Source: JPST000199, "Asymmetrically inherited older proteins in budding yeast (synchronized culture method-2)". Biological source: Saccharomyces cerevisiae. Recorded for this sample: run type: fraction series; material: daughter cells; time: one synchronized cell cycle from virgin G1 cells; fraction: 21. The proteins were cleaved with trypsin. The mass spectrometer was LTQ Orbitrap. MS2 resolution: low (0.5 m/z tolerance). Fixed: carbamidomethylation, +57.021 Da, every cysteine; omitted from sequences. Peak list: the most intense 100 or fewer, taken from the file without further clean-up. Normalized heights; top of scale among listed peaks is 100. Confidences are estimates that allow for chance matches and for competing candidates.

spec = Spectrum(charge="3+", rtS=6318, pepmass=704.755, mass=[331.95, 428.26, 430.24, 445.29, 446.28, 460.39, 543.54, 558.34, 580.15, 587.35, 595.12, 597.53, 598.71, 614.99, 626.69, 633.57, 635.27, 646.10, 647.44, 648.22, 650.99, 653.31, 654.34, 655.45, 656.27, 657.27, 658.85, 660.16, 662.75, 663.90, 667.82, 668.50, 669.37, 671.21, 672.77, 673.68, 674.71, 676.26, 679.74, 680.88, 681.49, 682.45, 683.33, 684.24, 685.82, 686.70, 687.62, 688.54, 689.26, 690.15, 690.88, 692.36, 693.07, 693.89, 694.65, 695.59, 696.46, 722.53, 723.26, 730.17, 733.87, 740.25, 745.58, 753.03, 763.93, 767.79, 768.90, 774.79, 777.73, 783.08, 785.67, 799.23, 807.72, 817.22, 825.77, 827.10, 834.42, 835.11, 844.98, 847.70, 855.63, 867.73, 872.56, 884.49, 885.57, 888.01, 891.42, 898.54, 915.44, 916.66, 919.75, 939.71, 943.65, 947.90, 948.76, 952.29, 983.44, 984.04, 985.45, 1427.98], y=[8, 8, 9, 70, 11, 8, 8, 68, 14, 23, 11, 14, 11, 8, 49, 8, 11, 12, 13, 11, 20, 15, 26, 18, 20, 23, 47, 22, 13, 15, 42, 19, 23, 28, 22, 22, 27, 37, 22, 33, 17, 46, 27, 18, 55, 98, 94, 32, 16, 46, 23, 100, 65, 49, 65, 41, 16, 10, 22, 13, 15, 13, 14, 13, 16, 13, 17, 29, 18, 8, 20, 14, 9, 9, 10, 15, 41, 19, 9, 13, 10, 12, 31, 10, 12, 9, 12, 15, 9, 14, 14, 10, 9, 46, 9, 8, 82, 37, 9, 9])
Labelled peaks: y3-NH3 at 331.95, y4-H2O at 428.26, b15(2+) at 777.73, y7 at 785.67, b16(2+) at 834.42, y8 at 872.56, b18(2+) at 947.90, b19(2+) at 983.44
Candidates, best first:
* ATLLVQIPSGIFSILIPMAK - 0.90
Modifications: none; Calculated mass: 2111.2428 Da; Share of listed intensity explained: 11%; Protein match: Uncharacterized membrane protein YJR124C (YJR124C, P47159); Position in protein: 325-344; Species: Saccharomyces cerevisiae; Measured neutral mass: 2111.243 Da